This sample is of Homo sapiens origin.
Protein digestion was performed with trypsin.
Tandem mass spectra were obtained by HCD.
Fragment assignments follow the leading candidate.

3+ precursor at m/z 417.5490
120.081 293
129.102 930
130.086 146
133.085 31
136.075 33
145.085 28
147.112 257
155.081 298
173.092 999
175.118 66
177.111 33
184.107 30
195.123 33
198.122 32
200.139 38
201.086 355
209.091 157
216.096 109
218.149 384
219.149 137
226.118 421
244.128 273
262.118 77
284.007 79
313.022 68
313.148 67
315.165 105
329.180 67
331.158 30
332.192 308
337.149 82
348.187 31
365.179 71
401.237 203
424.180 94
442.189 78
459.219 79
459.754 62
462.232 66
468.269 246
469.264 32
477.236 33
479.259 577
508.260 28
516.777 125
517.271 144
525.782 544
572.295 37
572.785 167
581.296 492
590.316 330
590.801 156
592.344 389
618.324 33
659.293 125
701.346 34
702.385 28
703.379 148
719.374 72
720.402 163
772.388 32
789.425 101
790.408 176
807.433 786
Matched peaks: y1 at 147.11 | y2 at 218.15 | y3 at 332.19 | y4 at 479.26 | y5 at 592.34 | y6 at 720.40 | y7 at 807.43 | y8^2 at 468.27 | y9^2 at 525.78 | b2 at 201.09 | b6 at 659.29 | b7 at 772.39 | y1-H2O at 129.10 | y1-NH3 at 130.09 | y2-H2O at 200.14 | y3-NH3 at 315.17 | y4-NH3 at 462.23 | y6-NH3 at 703.38 | y7-H2O at 789.43 | y7-NH3 at 790.41 | y8-NH3^2 at 459.75 | y9-H2O^2 at 516.78 | y9-NH3^2 at 517.27 | y10-H2O^2 at 581.30 | a2 at 173.09 | SQ internal at 216.10 | DK internal at 244.13 | FN internal at 262.12 | DKS-H2O internal at 313.15 | SQL internal at 329.18 | DKS internal at 331.16 | DKSQ internal at 459.22 | imm(F) at 120.08
Potential peptides:
* AEDKSQLFNAK | 0.99
Elemental formula: C54H87N15O19
Monoisotopic mass: 1249.6303 Da
Mass error: -4.1 ppm
Cleavages seen: 9 of 10
Protein: Protein FAM171B (FAM171B, Q6P995)
Protein positions: 421-431
Species: Homo sapiens